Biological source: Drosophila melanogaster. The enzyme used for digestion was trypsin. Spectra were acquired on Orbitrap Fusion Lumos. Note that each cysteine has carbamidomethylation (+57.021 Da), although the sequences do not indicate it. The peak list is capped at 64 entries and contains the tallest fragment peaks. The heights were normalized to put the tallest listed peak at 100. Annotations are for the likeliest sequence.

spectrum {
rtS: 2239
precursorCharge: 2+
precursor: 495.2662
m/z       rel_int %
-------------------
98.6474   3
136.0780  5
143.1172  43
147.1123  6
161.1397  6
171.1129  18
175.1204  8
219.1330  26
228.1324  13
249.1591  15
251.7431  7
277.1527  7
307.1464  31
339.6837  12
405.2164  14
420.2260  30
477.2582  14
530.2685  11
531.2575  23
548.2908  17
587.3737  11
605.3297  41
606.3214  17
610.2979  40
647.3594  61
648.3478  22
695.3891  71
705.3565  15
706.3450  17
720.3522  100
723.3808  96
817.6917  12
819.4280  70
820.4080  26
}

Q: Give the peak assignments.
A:
175.12 y(1)
405.22 y(3)
605.33 y(5)
720.35 y(6)
819.43 y(7)
171.11 b(2)
143.12 a(2)

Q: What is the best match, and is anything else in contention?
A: GIVDSLTER (confidence 99%)
Further peaks fit a co-eluting peptide: IGTHSNLIVQLCK [z=3] - y(1) 147.11, y(2) 307.15, y(4) 548.29, b(6) 610.30, y(5) 647.36, b(7) 723.38